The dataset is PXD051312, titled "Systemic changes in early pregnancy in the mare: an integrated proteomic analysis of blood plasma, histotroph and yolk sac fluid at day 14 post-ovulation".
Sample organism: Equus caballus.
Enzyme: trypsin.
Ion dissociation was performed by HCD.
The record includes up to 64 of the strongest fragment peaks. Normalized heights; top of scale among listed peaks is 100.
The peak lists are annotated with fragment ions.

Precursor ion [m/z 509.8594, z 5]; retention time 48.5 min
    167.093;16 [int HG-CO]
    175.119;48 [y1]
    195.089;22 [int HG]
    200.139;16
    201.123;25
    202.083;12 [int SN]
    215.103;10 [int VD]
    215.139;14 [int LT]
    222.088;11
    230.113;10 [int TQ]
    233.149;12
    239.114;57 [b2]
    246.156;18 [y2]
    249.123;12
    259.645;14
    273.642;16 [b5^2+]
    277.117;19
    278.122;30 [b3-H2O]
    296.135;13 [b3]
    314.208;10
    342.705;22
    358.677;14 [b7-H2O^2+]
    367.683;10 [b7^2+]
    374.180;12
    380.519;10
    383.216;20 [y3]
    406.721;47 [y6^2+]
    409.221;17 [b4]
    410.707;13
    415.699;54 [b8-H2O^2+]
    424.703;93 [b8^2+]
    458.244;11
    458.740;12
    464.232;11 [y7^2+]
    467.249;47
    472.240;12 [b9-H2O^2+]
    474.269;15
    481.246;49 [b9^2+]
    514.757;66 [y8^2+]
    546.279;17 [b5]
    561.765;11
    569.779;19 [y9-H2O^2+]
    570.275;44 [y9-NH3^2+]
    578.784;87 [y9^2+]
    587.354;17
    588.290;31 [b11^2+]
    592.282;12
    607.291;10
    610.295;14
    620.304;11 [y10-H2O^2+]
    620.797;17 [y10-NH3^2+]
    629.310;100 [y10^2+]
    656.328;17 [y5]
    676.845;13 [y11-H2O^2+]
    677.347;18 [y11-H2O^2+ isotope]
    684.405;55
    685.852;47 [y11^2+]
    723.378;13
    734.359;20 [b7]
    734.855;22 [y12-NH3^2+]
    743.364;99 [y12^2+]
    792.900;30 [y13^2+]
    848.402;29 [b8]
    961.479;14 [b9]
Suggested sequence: THGIHTSNIVDLTQTDRC[Carbamidomethyl]LHAR
How sure: very strong
Monoisotopic mass: 2544.2616 Da
Precursor error: -0.4 ppm
Matched intensity: 77%
Bonds covered: 18 of 21
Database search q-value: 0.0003
Source protein: Uterocalin (Q28388)
Species: Equus caballus
Residues the ladder does not order: T1-H2, T6-S7, C18-L19